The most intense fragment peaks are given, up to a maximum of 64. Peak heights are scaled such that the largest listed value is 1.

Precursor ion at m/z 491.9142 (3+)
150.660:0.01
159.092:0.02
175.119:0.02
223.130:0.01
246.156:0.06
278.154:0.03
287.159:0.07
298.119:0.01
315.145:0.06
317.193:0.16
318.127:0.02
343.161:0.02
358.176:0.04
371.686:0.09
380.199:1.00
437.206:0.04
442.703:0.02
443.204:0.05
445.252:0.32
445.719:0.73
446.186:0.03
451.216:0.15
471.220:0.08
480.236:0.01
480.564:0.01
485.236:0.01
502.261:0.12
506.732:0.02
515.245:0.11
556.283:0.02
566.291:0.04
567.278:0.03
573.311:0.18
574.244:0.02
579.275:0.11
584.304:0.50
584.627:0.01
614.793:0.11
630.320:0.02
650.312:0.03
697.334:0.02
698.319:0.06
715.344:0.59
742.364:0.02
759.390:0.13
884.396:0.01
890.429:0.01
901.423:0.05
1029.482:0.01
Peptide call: VDQQLMWQQAAR - 99%
Chemical formula: C63H100N20O19S | Calculated monoisotopic mass: 1472.7194 Da | Error: +0.9 ppm | Share of listed intensity explained: 87% | Backbone bonds with an ion: 10 of 11 | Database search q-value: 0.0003
Peak labels: 159.092 W immonium, 175.119 y_1, 223.130 y_4²⁺, 246.156 y_2, 287.159 y_5²⁺, 315.145 int(WQ), 317.193 y_3, 318.127 int(MW), 343.161 b_3, 371.686 y_6-NH3²⁺, 380.199 y_6²⁺, 437.206 y_7-NH3²⁺, 443.204 int(WQQ), 445.252 y_4, 445.719 y_7²⁺, 446.186 int(MWQ), 471.220 b_4, 485.236 int(DQQL), 502.261 y_8²⁺, 556.283 y_5-NH3, 566.291 y_9²⁺, 567.278 b_5-NH3, 573.311 y_5, 574.244 int(MWQQ), 584.304 b_5, 630.320 y_10²⁺, 697.334 b_6-H2O, 698.319 b_6-NH3, 715.344 b_6, 742.364 y_6-NH3, 759.390 y_6, 884.396 b_7-NH3, 890.429 y_7, 901.423 b_7, 1029.482 b_8

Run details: The sample derives from Salmonella enterica subsp. enterica serovar Typhimurium str. LT2. Sample conditions: strain: LT2; treatment: DSSO cross-linker. Digestion of the proteins employed trypsin. Data were collected with CID fragmentation on Orbitrap Fusion Lumos.